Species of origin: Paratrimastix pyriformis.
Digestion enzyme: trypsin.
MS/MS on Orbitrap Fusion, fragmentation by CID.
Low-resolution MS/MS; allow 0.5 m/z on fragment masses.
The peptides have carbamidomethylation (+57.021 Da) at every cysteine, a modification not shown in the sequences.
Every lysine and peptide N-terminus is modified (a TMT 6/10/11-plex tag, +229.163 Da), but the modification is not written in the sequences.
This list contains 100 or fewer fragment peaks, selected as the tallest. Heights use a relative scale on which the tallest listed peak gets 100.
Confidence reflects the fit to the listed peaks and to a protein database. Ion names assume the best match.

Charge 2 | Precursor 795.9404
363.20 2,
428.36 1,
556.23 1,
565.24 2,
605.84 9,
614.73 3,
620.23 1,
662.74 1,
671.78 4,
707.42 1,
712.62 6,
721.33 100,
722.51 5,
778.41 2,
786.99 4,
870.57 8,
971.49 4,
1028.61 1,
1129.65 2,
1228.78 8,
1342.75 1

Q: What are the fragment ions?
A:
- y3+, 363.20
- y7+, 721.33
- b2+, 428.36
- b6+, 870.57
- b7+, 971.49
- b8+, 1028.61
- b9+, 1129.65
- b10+, 1228.78
- b11+, 1342.75
- p-H2O++, 786.99
- y7+ iso1, 722.51

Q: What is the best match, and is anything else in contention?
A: VVNTNITGTVNVM
Estimated confidence: almost certain

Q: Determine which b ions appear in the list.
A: b2, b6, b7, b8, b9, b10 and b11.

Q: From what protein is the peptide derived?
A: 40S ribosomal protein S18 (PAPYR_10026, A0ABQ8U6V7), residues 71 to 83.

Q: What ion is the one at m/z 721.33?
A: m/z 721.33 is assigned as y7+, that is, the last 7 residues (TGTVNVM), charge 1+.